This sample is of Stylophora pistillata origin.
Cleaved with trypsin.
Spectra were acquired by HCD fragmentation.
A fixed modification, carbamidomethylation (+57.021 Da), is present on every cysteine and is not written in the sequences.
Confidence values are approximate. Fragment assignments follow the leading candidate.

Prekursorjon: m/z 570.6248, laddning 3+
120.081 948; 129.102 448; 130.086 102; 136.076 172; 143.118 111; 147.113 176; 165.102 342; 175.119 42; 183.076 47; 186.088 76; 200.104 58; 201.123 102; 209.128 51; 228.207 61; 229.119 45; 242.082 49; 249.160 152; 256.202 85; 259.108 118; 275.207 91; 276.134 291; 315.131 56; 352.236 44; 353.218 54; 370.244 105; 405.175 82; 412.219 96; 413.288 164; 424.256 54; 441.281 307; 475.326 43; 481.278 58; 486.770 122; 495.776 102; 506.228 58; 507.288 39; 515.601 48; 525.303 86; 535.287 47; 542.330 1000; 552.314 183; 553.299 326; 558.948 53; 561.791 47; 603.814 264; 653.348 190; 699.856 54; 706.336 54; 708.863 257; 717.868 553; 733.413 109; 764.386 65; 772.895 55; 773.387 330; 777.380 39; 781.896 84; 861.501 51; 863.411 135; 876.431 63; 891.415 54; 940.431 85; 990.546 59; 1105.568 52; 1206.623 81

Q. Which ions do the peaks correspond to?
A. 147.113: y1+ | 275.207: y2+ | 475.326: y4+ | 733.413: y6+ | 861.501: y7+ | 990.546: y8+ | 495.776: y8++ | 1105.568: y9+ | 1206.623: y10+ | 603.814: y10++ | 653.348: y11++ | 717.868: y12++ | 781.896: y13++ | 276.134: b2+ | 405.175: b3+ | 129.102: y1-H2O+ | 130.086: y1-NH3+ | 486.770: y8-H2O++ | 708.863: y12-H2O++ | 772.895: y13-H2O++ | 259.108: b2-NH3+ | 201.123: internal VT | 229.119: internal EV | 120.081: Imm-F

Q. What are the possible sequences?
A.
1. FQEVTDEKEETVKK (prob. 99%)

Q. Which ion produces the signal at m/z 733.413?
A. The peak at m/z 733.413 belongs to y6+, i.e. the last 6 residues (EETVKK), charge 1+.

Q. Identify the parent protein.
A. peptidylprolyl isomerase (FKBP15, A0A2B4SAV1), residues 906 to 919.